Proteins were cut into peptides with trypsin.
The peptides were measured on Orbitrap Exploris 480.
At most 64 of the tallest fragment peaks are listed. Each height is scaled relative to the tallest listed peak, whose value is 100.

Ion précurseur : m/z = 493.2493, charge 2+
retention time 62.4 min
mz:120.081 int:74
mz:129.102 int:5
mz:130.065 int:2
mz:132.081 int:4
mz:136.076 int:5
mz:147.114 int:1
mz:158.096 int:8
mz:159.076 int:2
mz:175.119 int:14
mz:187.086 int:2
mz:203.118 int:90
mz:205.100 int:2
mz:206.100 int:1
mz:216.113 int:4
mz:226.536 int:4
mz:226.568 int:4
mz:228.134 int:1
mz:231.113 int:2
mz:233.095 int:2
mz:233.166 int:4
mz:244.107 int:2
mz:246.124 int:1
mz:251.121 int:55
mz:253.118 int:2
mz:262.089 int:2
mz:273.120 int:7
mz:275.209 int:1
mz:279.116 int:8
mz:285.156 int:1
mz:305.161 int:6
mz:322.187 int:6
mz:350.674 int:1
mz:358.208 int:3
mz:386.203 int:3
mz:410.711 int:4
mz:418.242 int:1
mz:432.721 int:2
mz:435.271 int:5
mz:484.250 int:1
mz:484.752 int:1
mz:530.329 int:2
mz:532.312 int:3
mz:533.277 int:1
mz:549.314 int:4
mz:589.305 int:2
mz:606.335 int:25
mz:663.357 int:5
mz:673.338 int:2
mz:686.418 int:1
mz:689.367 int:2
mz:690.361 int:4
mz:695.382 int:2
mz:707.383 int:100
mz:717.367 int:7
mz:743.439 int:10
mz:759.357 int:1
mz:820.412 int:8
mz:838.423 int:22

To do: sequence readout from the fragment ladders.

Precursor m/z 493.2493 at 2+ works out to 984.484 Da neutral mass.

y series, read from the C-terminus, starting from water plus a proton (19.018):
y1 175.119: +156.101 = R
y2 322.187: +147.068 = F
y3 435.271: +113.084 = L/I
y4 549.314: +114.043 = N
y5 606.335: +57.021 = G
y6 707.383: +101.048 = T
y7 838.423: +131.040 = M
The whole peptide (MH+) lies 147.07 above the last y ion, matching F

Match: FMTGNIFR, calculated mass 984.485 Da. These steps cannot tell L from I.

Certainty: confident, 99%
Annotation:
y1	175.119
y2	322.187
y3	435.271
y4	549.314
y5	606.335
y6	707.383
y7	838.423
b2	279.116
y2-17	305.161
y3-17	418.242
y5-17	589.305
y6-18	689.367
y6-17	690.361
y7-18	820.412
y7-18(2+)	410.711
a2	251.121
internal TG	159.076
internal MT-28	205.100
internal NI	228.134
internal MT	233.095
internal TGN	273.120
internal GNI	285.156
internal TGNI	386.203
imm. F	120.081